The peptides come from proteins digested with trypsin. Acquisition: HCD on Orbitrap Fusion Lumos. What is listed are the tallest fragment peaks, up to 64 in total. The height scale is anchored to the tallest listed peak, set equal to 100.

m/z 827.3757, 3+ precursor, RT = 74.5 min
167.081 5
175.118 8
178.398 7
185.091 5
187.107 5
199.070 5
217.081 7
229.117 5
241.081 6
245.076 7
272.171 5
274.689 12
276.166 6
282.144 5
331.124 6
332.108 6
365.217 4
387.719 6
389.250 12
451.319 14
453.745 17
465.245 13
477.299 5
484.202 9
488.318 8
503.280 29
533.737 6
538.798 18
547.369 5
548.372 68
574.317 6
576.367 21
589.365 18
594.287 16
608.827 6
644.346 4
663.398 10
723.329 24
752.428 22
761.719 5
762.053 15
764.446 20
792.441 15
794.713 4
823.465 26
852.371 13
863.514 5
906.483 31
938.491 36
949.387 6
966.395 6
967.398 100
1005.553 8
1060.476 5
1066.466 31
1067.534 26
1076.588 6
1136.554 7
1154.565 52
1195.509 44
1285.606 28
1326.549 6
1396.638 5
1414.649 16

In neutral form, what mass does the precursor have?
Multiplying (m/z − 1.00728) by 3 gives a neutral mass of 2479.105 Da.

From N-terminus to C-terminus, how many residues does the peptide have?
It has 18 residues.

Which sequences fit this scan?
[TMTpro]-C[Carbamidomethyl]EEEDVEMSEDAYTVLTR - very high

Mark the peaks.
967.398 [b5], 1154.565 [y10], 1195.509 [b7], 938.491 [y8], 1066.466 [b6], 1285.606 [y11], 823.465 [y7], 1067.534 [y9], 723.329 [b3], 752.428 [y6], 589.365 [y5], 1414.649 [y12], 594.287 [b2], 852.371 [b4], 465.245 [b1], 389.250 [y3], 175.118 [y1], 488.318 [y4], 217.081 [internal SE], 1136.554 [y10-H2O], 245.076 [internal ED], 276.166 [y2], 1326.549 [b8], 949.387 [b5-H2O], 332.108 [internal SED], 199.070 [internal SE-H2O], 1396.638 [y12-H2O], 229.117 [internal VE]

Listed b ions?
b1, b2, b3, b4, b5, b6, b7 and b8.

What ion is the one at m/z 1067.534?
The peak at m/z 1067.534 is assigned to y9, which represents the last 9 residues (EDAYTVLTR), charge 1+.